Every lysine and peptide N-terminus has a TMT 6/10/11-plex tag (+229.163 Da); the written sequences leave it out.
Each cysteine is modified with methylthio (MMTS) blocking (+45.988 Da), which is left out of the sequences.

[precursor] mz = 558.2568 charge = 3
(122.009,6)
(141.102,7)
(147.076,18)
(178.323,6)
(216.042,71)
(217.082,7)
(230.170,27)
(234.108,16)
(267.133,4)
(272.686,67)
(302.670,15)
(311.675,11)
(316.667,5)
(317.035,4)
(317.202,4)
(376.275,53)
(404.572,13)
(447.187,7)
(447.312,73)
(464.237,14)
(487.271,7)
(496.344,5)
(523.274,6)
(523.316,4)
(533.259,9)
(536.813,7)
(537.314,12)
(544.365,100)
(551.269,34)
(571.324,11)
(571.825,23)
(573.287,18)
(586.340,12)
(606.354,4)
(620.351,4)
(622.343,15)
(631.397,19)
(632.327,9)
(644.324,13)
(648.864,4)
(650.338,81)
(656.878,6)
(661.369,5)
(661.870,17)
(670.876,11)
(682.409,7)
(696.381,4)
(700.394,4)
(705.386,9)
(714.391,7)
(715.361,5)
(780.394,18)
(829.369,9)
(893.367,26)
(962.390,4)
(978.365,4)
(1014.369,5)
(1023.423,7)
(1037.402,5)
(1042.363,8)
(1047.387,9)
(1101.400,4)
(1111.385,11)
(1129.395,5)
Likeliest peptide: SM[Oxidation]SVY[Phospho]CSPAK, probability 99%
Mods: oxidation on M2 and phosphorylation on Y5 | Cleavages seen: 9 of 9 | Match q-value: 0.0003 | Precursor neutral mass: 1671.749 Da
Annotation: y3 at 544.365, b4 at 650.338, y2 at 447.312, imm. Y(ph) at 216.042, y3++ at 272.686, y1 at 376.275, b3 at 551.269, whole tag at 230.170, b5 at 893.367, y4 at 631.397, y5 at 780.394, a4 at 622.343, b2 at 464.237, b4-CH4SO at 586.340, b7-H2O at 1111.385, b3-H2O at 533.259, b5-CH4SO at 829.369, b4-H2O at 632.327, b6 at 1042.363, b3-CH4SO at 487.271, y6 at 1023.423, a3 at 523.274, b7 at 1129.395, a6 at 1014.369, a7 at 1101.400, b1 at 317.202, b6-CH4SO at 978.365

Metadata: The analysed material came from Mus musculus. Conditions of this sample: strain: C57BL/6J; material: quadriceps muscle; extract: TiO2 phosphopeptide enrichment (acetyl-lysine flow-through); sex: female; mixed groups: young, aged, aged + Corylin, pooled reference. Enzyme: trypsin. The measurements were made on Orbitrap Fusion Lumos.